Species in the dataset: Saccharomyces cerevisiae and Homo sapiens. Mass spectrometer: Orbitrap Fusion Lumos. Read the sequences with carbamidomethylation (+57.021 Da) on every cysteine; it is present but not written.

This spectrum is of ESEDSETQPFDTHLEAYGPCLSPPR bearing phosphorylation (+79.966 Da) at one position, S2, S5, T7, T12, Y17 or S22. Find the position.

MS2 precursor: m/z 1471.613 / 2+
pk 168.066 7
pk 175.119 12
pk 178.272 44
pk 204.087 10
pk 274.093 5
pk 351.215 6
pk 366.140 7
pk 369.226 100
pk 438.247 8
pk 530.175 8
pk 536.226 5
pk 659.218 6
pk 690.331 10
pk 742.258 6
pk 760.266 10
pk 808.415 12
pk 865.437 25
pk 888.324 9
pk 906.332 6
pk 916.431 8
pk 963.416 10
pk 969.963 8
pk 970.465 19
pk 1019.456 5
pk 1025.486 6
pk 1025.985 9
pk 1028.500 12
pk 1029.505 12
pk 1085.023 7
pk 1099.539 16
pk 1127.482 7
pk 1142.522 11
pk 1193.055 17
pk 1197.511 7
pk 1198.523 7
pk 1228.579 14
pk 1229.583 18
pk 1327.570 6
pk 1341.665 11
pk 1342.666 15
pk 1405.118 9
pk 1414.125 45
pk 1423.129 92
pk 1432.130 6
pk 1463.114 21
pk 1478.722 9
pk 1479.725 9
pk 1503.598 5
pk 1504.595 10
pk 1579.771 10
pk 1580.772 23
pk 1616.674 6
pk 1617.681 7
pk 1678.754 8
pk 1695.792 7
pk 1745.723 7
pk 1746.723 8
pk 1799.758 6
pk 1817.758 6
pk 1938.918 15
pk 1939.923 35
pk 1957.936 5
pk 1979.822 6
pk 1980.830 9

Site = S22; peptide = ESEDSETQPFDTHLEAYGPCLS[Phospho]PPR. The ions y4 at 536.226, y8 at 963.416 and b17 at 1979.822 fit S22 and not Y17. The ions y8 at 963.416, y10 at 1197.511 and b15 at 1745.723 fit S22 and not T12. It is S22, and not T7, that fits y8 at 963.416, y10 at 1197.511 and b15 at 1745.723.

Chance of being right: 99%
Marked peaks:
369.226 y3
865.437 y8-H3PO4
1463.114 precursor-NH3++
1229.583 y11-H3PO4 iso1
1099.539 y10-H3PO4
1342.666 y12-H3PO4 iso1
1938.918 y17-H3PO4
1228.579 y11-H3PO4
1029.505 y9-H3PO4 iso1
808.415 y7-H3PO4
1028.500 y9-H3PO4
175.119 y1
1341.665 y12-H3PO4
963.416 y8
1579.771 y14-H3PO4
760.266 b7-H2O
1980.830 b17 iso1
1479.725 y13-H3PO4 iso1
888.324 b8-H2O
1478.722 y13-H3PO4
1746.723 b15 iso1
969.963 y17-H3PO4++
530.175 b5-H2O
438.247 y4-H3PO4
1198.523 y10 iso1
1197.511 y10
1617.681 b14 iso1
1745.723 b15
1616.674 b14
906.332 b8
1979.822 b17
351.215 y3-H2O
659.218 b6-H2O
536.226 y4
1503.598 b13